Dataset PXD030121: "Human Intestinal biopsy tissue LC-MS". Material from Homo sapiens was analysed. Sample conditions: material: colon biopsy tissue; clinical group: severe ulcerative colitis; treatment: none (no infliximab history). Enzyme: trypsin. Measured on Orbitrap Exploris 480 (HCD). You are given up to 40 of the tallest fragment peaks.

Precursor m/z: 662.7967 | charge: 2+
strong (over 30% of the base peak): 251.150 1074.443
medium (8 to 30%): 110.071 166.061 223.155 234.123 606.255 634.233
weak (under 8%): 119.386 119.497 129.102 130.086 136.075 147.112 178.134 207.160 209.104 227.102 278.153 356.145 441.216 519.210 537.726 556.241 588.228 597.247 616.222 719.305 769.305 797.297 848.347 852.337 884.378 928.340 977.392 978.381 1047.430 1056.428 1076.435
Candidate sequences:
- LHPEEYDYMK | 99%
Elemental formula: C60H85N13O19S; Monoisotopic mass: 1323.5805 Da; Error: -1.3 ppm; Bonds covered: 9 of 9; Protein: Calumenin (CALU, O43852); Residues: 180-189; Protein's organism: Homo sapiens; Observed mass: 1323.579 Da; Cleavage: one end was not made by the enzyme
Annotation: imm H 110.071, y1-H2O+ 129.102, y1-NH3+ 130.086, imm Y 136.075, y1+ 147.112, a2+ 223.155, int. PE 227.102, b2+ 251.150, y2+ 278.153, int. PEE 356.145, y3+ 441.216, int. PEEY 519.210, y8++ 537.726, y4+ 556.241, y9-H2O++ 597.247, y9++ 606.255, int. PEEYD 634.233, y5+ 719.305, int. PEEYDY 797.297, y6+ 848.347, b7+ 884.378, y7+ 977.392, b8+ 1047.430, y8-H2O+ 1056.428, y8+ 1074.443